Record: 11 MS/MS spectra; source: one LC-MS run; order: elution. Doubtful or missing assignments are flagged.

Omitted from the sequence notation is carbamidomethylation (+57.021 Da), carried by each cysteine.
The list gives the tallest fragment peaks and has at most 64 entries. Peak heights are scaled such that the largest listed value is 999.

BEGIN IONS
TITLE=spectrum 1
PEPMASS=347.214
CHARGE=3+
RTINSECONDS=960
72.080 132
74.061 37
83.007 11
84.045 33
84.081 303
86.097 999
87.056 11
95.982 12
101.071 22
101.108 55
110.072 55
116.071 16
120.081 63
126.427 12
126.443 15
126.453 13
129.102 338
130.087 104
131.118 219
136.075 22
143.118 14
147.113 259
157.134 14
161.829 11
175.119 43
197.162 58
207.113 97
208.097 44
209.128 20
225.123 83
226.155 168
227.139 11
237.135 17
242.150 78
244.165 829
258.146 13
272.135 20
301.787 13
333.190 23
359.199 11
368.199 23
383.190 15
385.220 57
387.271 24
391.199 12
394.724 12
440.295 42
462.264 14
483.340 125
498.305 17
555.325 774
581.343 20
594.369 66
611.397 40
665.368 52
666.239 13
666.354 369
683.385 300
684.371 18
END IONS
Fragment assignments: 147.113 -> y(1) +K, 74.061 -> y(1)^2, 244.165 -> y(2) +P, 359.199 -> y(3) +D, 258.146 -> y(4)^2 +R, 242.150 -> b(2) +LQ, 129.102 -> y(1)-H2O, 130.087 -> y(1)-NH3, 226.155 -> y(2)-H2O, 227.139 -> y(2)-NH3, 225.123 -> b(2)-NH3, 385.220 -> int(IRD), 440.295 -> int(GIIR), 498.305 -> int(IIRD), 84.045 -> immonium Q-NH3, 84.081 -> immonium K-NH3, 86.097 -> immonium L/I, 101.071 -> immonium Q, 101.108 -> immonium K
Peptide candidates:
- LQGIIRDPK 65%
- none of these 35%

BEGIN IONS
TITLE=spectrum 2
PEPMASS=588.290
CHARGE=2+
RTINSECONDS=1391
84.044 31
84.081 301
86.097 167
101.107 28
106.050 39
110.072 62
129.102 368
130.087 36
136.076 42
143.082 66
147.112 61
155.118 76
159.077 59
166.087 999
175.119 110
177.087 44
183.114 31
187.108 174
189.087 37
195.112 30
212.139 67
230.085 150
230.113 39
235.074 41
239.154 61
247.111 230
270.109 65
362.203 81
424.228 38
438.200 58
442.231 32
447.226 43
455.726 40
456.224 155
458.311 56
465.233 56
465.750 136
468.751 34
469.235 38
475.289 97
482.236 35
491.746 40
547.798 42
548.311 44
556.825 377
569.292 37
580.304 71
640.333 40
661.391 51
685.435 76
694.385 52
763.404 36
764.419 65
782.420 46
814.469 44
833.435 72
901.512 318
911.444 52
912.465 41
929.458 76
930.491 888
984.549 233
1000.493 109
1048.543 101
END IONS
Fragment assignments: no assignments
Peptide candidates: no confident match

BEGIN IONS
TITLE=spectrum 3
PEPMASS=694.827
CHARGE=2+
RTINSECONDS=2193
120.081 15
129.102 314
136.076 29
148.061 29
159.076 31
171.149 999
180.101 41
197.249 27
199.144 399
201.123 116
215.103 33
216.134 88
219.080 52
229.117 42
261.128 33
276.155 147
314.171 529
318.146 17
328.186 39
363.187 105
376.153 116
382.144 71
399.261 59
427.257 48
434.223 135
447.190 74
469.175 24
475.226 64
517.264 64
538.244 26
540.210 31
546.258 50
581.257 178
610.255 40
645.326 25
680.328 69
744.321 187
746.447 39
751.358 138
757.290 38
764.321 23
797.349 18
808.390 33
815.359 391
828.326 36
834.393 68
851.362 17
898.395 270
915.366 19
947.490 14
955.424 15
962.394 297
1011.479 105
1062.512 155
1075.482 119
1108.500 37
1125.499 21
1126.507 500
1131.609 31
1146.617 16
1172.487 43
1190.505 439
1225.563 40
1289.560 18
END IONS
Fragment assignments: no assignments
Peptide candidates: no confident match

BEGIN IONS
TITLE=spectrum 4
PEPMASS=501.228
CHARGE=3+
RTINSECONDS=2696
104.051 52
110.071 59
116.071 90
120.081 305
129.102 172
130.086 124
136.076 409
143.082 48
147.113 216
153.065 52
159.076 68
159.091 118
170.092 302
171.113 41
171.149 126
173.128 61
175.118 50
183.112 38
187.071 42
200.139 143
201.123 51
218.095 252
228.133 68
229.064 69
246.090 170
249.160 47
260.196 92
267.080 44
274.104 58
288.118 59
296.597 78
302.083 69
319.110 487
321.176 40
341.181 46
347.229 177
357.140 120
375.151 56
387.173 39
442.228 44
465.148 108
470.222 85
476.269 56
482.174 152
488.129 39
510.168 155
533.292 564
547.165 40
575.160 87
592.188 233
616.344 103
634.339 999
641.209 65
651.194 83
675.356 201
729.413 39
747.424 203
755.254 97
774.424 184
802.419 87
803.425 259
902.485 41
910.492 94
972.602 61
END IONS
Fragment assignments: no assignments
Peptide candidates: unidentified

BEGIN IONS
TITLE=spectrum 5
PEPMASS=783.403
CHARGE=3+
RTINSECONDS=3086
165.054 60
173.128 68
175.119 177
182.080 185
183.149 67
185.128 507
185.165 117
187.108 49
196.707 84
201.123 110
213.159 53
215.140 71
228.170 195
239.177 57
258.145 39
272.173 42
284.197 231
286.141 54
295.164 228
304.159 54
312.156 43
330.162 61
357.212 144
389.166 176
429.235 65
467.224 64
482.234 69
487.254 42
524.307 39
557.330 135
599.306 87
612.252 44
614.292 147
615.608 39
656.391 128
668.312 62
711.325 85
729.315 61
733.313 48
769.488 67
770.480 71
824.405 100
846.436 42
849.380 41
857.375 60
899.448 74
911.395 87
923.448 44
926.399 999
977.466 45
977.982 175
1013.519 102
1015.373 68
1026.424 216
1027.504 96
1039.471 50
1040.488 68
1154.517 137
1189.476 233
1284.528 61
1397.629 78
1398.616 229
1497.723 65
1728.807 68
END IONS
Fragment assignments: no assignments
Peptide candidates: unknown

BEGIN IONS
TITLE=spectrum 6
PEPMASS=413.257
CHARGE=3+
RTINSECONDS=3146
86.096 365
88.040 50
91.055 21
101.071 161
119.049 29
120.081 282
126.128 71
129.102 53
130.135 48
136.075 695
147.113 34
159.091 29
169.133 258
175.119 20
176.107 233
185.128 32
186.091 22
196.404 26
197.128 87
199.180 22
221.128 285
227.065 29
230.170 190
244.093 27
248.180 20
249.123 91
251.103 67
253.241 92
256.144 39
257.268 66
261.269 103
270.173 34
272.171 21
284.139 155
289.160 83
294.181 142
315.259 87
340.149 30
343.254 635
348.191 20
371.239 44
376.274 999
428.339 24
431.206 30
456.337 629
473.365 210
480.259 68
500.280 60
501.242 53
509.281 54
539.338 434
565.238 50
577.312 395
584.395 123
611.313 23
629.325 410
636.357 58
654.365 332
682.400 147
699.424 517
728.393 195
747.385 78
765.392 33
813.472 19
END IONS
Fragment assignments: no assignments
Peptide candidates: unassigned

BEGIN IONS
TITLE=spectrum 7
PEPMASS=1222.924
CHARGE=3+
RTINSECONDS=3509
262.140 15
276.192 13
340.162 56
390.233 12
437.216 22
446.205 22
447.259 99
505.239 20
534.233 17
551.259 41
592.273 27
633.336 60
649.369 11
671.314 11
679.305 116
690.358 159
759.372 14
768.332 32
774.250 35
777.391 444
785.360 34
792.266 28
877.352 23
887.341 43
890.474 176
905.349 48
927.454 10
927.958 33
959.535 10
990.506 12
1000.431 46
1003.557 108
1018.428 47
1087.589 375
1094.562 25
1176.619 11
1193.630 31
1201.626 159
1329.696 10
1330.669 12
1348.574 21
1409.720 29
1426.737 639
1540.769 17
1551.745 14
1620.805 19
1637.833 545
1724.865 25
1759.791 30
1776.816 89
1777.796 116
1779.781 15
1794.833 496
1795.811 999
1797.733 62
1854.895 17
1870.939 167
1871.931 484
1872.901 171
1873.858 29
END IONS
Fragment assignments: no assignments
Peptide candidates: none found

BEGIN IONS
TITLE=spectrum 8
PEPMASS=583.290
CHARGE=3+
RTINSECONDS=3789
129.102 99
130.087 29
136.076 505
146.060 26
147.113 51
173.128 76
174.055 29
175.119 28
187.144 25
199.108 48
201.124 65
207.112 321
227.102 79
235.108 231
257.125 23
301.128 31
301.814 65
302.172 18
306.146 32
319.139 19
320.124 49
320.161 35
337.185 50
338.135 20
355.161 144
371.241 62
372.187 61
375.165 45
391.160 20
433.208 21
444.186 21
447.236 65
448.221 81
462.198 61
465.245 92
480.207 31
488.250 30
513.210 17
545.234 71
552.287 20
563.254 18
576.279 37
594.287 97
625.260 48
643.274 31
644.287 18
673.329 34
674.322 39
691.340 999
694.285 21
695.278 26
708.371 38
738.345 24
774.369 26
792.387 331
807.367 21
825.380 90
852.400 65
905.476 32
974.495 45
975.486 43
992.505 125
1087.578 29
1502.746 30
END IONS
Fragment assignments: no assignments
Peptide candidates: no reliable match

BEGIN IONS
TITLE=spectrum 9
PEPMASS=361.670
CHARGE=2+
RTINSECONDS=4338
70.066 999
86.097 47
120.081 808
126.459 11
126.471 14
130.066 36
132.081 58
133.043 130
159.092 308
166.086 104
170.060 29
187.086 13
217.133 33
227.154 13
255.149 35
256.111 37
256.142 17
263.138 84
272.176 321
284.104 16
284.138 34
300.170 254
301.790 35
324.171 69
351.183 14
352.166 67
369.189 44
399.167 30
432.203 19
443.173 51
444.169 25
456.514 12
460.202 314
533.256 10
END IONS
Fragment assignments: no assignments
Peptide candidates: no peptide assigned

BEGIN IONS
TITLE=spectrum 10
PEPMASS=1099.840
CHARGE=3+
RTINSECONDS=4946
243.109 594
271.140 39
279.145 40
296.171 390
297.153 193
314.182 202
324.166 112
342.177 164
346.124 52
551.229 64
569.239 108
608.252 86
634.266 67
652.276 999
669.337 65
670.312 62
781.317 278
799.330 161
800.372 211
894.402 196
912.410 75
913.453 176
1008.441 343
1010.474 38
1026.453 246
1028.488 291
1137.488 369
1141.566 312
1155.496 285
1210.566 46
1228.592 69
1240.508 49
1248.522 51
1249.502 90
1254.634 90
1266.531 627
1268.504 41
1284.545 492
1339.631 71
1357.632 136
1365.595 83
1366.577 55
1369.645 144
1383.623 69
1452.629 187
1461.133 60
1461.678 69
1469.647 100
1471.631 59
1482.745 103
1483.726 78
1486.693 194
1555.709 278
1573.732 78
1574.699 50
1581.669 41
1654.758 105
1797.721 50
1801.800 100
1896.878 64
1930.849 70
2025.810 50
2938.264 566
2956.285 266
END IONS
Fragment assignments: no assignments
Peptide candidates: none found

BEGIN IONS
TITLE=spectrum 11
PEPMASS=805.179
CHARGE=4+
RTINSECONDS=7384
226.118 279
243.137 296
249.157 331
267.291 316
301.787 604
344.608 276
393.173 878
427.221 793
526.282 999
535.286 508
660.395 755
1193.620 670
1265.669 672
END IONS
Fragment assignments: no assignments
Peptide candidates: unidentified

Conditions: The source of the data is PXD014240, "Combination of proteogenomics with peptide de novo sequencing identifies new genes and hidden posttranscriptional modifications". Taxon: Sordaria macrospora. The sample: strain: R19027 (wild type); genotype: wild type; genome: PRJNA391581; material: mycelium; time: 7 days; medium: BMM liquid medium; method: trypsin digestion, pH 8. The protein sample was treated with trypsin for digestion.